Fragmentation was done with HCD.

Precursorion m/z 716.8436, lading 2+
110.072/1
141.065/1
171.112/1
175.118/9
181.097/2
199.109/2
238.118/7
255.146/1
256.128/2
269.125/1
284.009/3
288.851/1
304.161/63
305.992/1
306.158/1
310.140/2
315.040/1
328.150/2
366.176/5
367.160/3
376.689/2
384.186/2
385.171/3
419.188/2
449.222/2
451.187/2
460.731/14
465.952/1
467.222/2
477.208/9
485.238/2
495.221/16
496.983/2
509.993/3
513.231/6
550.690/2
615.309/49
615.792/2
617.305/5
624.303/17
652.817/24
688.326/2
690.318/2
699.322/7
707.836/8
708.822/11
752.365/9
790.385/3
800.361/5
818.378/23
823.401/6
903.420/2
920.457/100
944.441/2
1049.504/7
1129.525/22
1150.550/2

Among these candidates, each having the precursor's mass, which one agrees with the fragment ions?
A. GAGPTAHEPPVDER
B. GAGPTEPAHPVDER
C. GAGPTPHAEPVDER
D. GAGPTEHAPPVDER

B = GAGPTEPAHPVDER.

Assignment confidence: confident
Explained peaks: 110.072 = immonium H | 171.112 = PT-CO internal | 175.118 = y1 | 181.097 = PT-H2O internal | 199.109 = PT internal | 238.118 = GPT-H2O internal | 256.128 = GPT internal | 304.161 = y2 | 306.158 = PAH internal | 310.140 = PTE-H2O internal | 328.150 = PTE internal | 366.176 = b5-H2O | 384.186 = b5 | 385.171 = GPTE internal | 419.188 = y3 | 460.731 = y8²⁺ | 485.238 = a6 | 495.221 = b6-H2O | 513.231 = b6 | 615.309 = y5 | 615.792 = y11-NH3²⁺ | 617.305 = PAHPVD internal | 624.303 = y11²⁺ | 652.817 = y12²⁺ | 688.326 = y13²⁺ | 707.836 = parent-H2O²⁺ | 752.365 = y6 | 790.385 = a9 | 800.361 = b9-H2O | 818.378 = b9 | 823.401 = y7 | 903.420 = y8-NH3 | 920.457 = y8 | 1049.504 = y9 | 1129.525 = b12 | 1150.550 = y10